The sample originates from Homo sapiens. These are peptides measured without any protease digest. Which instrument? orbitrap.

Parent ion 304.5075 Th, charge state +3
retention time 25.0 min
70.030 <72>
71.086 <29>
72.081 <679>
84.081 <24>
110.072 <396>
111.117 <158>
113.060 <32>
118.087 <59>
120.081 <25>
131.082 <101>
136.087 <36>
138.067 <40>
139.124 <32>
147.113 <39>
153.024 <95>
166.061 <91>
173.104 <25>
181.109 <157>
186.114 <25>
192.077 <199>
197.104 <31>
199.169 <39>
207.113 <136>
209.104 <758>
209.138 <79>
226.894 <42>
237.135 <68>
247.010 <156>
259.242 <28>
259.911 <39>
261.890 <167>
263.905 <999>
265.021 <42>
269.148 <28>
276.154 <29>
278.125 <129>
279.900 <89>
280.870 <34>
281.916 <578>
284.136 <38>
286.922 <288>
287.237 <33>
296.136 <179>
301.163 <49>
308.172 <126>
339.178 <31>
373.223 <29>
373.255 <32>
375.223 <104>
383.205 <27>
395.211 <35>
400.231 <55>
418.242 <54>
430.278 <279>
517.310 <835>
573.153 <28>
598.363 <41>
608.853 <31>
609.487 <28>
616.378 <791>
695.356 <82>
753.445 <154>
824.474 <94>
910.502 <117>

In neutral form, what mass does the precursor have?
(m/z − 1.00728) × 3 = 910.501 Da.

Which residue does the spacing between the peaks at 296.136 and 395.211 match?
The gap comes to 99.075. The residue that fits is valine (V), residue mass 99.068.

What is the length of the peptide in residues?
9 residues in total.

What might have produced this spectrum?
SAHVSGRVV, probability 0.99

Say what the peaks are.
V immonium 72.08, H immonium 110.07, y1 118.09, a2 131.08, internal-AH-CO 181.11, internal-AH 209.10, internal-HV 237.14, b3-H2O 278.13, b3 296.14, internal-SGR 301.16, internal-AHV 308.17, b7-H2O²⁺ 339.18, y3 373.26, b4 395.21, internal-VSGR 400.23, y4 430.28, y5 517.31, y6-H2O 598.36, y6 616.38, b7 695.36, y7 753.45, y8 824.47

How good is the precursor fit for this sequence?
We calculate m/z 304.5068, so the error is +2.4 ppm.

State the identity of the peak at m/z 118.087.
For m/z 118.087, the assignment is y1: the last residue (V), charge 1+.

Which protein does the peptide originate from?
AP-2 complex subunit mu (AP2M1, Q96CW1), residues 193 to 201.

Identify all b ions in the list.
b3, b4 and b7.